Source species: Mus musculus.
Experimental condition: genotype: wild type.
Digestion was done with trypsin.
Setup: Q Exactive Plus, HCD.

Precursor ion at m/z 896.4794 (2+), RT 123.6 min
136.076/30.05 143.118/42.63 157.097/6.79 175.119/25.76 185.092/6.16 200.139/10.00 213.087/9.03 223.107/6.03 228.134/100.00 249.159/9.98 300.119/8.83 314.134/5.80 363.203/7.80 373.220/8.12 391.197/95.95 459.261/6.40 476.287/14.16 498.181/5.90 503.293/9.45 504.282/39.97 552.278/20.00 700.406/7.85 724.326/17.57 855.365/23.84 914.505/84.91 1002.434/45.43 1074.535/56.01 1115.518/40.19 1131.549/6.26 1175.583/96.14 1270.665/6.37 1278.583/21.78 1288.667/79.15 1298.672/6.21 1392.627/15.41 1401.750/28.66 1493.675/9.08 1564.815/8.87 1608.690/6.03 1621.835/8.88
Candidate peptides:
* [Carbamidomethyl]-LGYILTC[Carbamidomethyl]PSNLGTGLR | 85%
Molecular formula: C78H130N22O24S
Theoretical neutral mass: 1790.9349 Da
Mass error: +5.2 ppm
Intensity explained: 74%
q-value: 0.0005
Precursor neutral mass: 1790.944 Da
Residues whose order the peaks leave open: P8-L11, G12-L15
Annotated peaks:
m/z 136.076: immonium Y
m/z 143.118: a1
m/z 157.097: int PS-CO
m/z 175.119: y1
m/z 185.092: int PS
m/z 200.139: a2
m/z 228.134: b2
m/z 363.203: a3
m/z 391.197: b3
m/z 476.287: a4
m/z 503.293: y5
m/z 504.282: b4
m/z 700.406: b6-H2O
m/z 914.505: y9
m/z 1074.535: y10
m/z 1175.583: y11
m/z 1270.665: y12-H2O
m/z 1288.667: y12
m/z 1401.750: y13
m/z 1564.815: y14
m/z 1621.835: y15